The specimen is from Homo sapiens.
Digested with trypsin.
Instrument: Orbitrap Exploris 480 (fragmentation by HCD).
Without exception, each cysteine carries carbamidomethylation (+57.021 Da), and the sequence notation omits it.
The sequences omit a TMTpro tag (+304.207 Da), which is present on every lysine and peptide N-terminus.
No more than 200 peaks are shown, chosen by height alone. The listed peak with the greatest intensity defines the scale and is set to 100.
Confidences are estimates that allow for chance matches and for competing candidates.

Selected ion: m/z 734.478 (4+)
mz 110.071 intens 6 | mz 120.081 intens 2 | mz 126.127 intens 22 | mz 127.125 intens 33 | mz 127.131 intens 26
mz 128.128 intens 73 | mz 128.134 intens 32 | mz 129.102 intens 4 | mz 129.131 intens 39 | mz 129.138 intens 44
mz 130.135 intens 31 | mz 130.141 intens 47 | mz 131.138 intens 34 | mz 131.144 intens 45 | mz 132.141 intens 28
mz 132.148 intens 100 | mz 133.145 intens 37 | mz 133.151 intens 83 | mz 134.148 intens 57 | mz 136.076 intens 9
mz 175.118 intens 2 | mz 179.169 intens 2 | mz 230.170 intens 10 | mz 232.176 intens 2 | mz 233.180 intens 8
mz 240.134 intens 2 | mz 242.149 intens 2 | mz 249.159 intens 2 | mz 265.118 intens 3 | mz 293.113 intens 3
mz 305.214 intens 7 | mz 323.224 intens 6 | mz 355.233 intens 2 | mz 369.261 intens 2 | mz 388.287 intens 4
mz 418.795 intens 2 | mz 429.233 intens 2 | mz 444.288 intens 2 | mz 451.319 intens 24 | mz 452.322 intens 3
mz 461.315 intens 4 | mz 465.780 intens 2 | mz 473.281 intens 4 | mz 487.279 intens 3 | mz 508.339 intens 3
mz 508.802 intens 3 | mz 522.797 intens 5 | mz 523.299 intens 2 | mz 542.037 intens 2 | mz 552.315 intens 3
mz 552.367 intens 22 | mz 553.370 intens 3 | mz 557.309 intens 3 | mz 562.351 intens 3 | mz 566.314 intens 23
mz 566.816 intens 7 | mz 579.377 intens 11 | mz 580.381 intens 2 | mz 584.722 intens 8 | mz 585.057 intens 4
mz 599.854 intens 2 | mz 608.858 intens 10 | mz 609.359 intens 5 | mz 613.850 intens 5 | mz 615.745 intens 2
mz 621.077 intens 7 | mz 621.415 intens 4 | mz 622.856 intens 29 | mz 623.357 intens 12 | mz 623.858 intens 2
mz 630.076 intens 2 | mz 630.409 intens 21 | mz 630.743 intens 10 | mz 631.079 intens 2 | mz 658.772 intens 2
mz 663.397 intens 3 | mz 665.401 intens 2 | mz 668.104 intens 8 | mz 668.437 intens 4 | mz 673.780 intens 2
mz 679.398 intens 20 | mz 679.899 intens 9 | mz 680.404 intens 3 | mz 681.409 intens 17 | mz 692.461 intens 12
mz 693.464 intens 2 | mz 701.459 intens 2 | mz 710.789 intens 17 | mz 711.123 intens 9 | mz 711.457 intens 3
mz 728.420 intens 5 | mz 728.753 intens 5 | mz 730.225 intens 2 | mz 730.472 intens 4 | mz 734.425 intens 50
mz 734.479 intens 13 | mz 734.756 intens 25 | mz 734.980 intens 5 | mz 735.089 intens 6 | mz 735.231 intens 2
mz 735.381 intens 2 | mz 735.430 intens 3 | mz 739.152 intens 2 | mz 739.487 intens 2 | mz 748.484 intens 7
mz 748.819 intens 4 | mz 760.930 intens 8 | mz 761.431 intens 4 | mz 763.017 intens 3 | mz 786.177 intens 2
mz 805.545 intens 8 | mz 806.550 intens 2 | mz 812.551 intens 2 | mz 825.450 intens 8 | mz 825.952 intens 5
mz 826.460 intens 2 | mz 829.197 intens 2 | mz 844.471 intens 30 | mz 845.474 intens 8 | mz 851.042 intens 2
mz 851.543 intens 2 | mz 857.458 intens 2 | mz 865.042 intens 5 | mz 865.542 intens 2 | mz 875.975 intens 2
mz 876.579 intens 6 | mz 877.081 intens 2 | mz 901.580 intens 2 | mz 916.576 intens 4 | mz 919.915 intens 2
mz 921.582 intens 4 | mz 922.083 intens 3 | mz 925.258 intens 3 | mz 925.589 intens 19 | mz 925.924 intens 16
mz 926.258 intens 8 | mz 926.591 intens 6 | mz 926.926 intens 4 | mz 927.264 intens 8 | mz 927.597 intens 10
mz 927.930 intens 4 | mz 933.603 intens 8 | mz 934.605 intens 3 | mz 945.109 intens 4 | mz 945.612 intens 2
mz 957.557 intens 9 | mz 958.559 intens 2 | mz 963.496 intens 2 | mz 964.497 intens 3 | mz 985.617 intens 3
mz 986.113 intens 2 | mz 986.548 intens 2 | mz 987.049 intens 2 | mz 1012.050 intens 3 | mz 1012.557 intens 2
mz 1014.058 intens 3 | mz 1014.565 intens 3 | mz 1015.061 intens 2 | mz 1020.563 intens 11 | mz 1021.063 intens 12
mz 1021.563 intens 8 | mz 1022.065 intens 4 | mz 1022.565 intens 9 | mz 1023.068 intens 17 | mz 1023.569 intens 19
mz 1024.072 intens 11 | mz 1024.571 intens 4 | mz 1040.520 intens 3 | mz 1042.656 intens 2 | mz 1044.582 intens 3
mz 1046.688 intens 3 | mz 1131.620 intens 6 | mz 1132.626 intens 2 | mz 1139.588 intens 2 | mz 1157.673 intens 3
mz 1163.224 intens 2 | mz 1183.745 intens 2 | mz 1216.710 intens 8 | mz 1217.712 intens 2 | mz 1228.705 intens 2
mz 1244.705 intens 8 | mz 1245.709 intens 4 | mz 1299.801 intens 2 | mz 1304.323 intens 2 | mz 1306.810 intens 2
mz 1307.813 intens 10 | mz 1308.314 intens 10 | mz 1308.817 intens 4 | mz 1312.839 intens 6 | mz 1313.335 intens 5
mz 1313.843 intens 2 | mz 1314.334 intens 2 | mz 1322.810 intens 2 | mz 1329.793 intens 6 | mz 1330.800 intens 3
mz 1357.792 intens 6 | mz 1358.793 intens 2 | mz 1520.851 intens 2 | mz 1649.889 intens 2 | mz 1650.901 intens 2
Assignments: 110.071 (immonium H), 126.127 (reporter), 127.125 (reporter), 127.131 (reporter), 128.128 (reporter), 128.134 (reporter), 129.131 (reporter), 129.138 (reporter), 130.135 (reporter), 130.141 (reporter), 131.138 (reporter), 131.144 (reporter), 132.141 (reporter), 132.148 (reporter), 133.145 (reporter), 133.151 (reporter), 134.148 (reporter), 305.214 (tag ion), 355.233 (int. IQL), 369.261 (b1^2+), 418.795 (b2^2+), 451.319 (y1), 452.322 (y1 13C), 542.037 (b6^3+), 562.351 (y2-NH3), 579.377 (y2), 580.381 (y2 13C), 584.722 (b7^3+), 585.057 (b7^3+ 13C), 630.409 (b8^3+), 630.743 (b8^3+ 13C), 631.079 (b8^3+ 13C2), 668.104 (b9^3+), 668.437 (b9^3+ 13C), 692.461 (y3), 693.464 (y3 13C), 710.789 (b10^3+), 711.123 (b10^3+ 13C), 711.457 (b10^3+ 13C2), 730.225 (prec-NH3^4+), 730.472 (prec-NH3^4+ 13C), 734.479 (prec^4+), 748.484 (b11^3+), 748.819 (b11^3+ 13C), 763.017 (b5^2+), 786.177 (b12^3+), 805.545 (y4), 806.550 (y4 13C), 812.551 (b6^2+), 876.579 (b7^2+), 877.081 (b7^2+ 13C), 916.576 (y5-NH3), 933.603 (y5), 934.605 (y5 13C), 945.109 (b8^2+), 945.612 (b8^2+ 13C), 1046.688 (y6), 1183.745 (y7)
Sequences that fit:
- KVIE(+14.02)KVQHIQLLQK (85%)
- something unlisted (15%)
Calculated monoisotopic mass: 2933.8900 Da
Bonds covered: 11 of 13
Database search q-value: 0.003
Protein match: Fibrinogen alpha chain (FGA, P02671)
Protein positions: 144-157
Residues whose order the peaks leave open: I3-K5